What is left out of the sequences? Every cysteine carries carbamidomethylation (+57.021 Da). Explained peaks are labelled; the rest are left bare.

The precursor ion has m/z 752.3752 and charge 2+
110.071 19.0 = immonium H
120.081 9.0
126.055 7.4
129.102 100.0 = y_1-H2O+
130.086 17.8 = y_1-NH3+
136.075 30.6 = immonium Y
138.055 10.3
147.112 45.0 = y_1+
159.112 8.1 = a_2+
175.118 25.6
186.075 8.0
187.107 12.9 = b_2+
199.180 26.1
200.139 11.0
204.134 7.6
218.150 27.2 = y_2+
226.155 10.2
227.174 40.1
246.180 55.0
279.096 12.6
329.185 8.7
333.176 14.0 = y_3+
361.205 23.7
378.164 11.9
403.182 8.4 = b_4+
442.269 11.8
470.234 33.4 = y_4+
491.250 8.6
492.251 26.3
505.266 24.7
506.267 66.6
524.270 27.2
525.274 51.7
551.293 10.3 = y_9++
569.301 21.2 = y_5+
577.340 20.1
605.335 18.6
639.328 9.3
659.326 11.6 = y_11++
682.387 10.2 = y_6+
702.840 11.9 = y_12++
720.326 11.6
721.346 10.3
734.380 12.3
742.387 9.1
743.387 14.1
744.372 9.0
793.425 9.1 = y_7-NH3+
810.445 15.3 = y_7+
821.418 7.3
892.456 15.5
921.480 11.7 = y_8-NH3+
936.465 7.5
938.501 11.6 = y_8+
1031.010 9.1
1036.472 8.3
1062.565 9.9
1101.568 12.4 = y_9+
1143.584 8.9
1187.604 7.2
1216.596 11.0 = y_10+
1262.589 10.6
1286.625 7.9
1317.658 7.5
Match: VSTDYQQIVHDAK (99%)
Chemical formula: C65H102N18O23
Monoisotopic mass: 1502.7365 Da
Matched intensity: 39%
Neutral mass: 1502.736 Da
Residues whose order the peaks leave open: none
Probable co-eluting peptide: KAEIGIAMGSGTAVAK/2 at m/z 752.41, with b_2+ 200.14, y_9+ 821.42, y_10+ 892.46, y_12+ 1062.57, b_13+ 1187.60

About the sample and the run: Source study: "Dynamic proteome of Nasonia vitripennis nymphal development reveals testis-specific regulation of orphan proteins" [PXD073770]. The sample was taken from Nasonia vitripennis. Proteins were subjected to digestion with trypsin. Acquired on Q Exactive HF.